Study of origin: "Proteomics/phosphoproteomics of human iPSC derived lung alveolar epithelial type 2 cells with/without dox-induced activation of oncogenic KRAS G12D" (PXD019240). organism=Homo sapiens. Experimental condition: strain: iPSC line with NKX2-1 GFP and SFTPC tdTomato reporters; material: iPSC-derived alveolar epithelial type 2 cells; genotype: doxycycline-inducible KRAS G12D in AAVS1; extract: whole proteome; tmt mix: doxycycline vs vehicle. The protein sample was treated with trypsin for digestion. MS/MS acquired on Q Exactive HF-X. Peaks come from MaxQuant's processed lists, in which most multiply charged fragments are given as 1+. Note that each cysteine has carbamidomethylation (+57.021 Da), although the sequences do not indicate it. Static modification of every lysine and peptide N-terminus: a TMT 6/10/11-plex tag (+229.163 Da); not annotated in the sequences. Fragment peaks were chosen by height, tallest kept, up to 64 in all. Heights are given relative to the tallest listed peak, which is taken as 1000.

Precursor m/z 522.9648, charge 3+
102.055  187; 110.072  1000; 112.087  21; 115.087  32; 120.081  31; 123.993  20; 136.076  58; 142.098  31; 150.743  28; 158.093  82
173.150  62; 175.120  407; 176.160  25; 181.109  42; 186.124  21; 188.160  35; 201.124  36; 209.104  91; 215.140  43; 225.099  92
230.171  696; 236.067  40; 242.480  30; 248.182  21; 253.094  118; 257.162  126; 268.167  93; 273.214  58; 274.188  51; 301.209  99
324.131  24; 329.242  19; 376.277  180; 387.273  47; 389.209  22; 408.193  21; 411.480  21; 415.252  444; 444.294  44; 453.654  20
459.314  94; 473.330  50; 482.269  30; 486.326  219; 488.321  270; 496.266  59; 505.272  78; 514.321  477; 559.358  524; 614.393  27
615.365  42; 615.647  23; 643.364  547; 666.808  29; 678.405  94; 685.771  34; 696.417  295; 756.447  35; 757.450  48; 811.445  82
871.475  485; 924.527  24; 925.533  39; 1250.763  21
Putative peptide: ANVELDHATLVR (high, 99%)
PTMs: only the fixed ones | Molecular formula: C65[13C]4H116N19[15N]O21 | Calculated monoisotopic mass: 1565.8728 Da | Error: -0.2 ppm | Intensity explained: 83% | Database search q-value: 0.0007 | Protein match: Transducin beta-like protein 2 (TBL2, Q9Y4P3) | Residues: 132-143 | Observed mass: 1565.873 Da
Explained peaks:
102.055  187 = imm(E); 110.072  1000 = imm(H); 112.087  21 = imm(R-NH3); 115.087  32 = n/a; 120.081  31 = n/a; 123.993  20 = n/a; 136.076  58 = n/a; 142.098  31 = n/a; 150.743  28 = n/a; 158.093  82 = y1-NH3
173.150  62 = n/a; 175.120  407 = y1; 176.160  25 = n/a; 181.109  42 = int(HA-CO); 186.124  21 = n/a; 188.160  35 = n/a; 201.124  36 = n/a; 209.104  91 = int(HA); 215.140  43 = int(TL); 225.099  92 = int(DH-CO)
230.171  696 = whole tag; 236.067  40 = n/a; 242.480  30 = n/a; 248.182  21 = n/a; 253.094  118 = int(DH); 257.162  126 = y2-NH3; 268.167  93 = n/a; 273.214  58 = a1; 274.188  51 = y2; 301.209  99 = b1
324.131  24 = int(DHA); 329.242  19 = n/a; 376.277  180 = n/a; 387.273  47 = y3; 389.209  22 = n/a; 408.193  21 = n/a; 411.480  21 = n/a; 415.252  444 = b2; 444.294  44 = n/a; 453.654  20 = n/a
459.314  94 = n/a; 473.330  50 = n/a; 482.269  30 = n/a; 486.326  219 = a3; 488.321  270 = y4; 496.266  59 = n/a; 505.272  78 = n/a; 514.321  477 = b3; 559.358  524 = y5; 614.393  27 = n/a
615.365  42 = a4; 615.647  23 = n/a; 643.364  547 = b4; 666.808  29 = n/a; 678.405  94 = y6-H2O; 685.771  34 = n/a; 696.417  295 = y6; 756.447  35 = b5; 757.450  48 = n/a; 811.445  82 = y7
871.475  485 = b6; 924.527  24 = y8; 925.533  39 = n/a; 1250.763  21 = n/a